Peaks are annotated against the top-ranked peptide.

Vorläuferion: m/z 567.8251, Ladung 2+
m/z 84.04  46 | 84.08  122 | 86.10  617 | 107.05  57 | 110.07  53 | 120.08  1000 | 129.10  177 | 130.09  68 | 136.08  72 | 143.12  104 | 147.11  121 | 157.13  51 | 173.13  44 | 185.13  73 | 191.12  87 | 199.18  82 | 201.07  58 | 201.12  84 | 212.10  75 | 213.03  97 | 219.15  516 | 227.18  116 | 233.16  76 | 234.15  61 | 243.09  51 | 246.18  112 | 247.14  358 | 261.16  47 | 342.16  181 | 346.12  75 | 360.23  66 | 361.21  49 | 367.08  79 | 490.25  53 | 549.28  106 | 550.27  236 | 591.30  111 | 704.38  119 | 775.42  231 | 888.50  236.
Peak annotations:
mz,ion
84.04,immonium E-H2O
84.08,immonium K-NH3
86.10,immonium L/I
120.08,immonium F
129.10,y1-H2O
130.09,y1-NH3
147.11,y1
157.13,LA-CO internal
185.13,LA internal
219.15,a2
233.16,FL-CO internal
246.18,y2
247.14,b2
261.16,FL internal
346.12,TED internal
360.23,b3
361.21,y3
490.25,y4
591.30,y5
704.38,y6
775.42,y7
888.50,y8
Top hit: VFLALTEDVK - very strong
PTMs: none
Formula: C53H87N11O16
Calculated monoisotopic mass: 1133.6332 Da
Precursor mass error: +2.1 ppm
Share of listed intensity explained: 72%
Cleavages seen: 8 of 9
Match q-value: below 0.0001
Source protein: Protein unc-45 homolog B (unc45b, Q6DGE9)
Protein's organism: Danio rerio
Observed mass: 1133.636 Da
Order taken from the database: V1-F2

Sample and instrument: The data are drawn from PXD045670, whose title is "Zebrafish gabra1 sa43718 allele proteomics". The analysed material came from Danio rerio. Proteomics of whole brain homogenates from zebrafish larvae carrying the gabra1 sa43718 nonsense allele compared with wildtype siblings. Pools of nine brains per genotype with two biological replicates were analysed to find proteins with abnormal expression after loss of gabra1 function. Experimental condition: material: whole brain homogenate. For digestion, trypsin was used. Recorded on Q Exactive.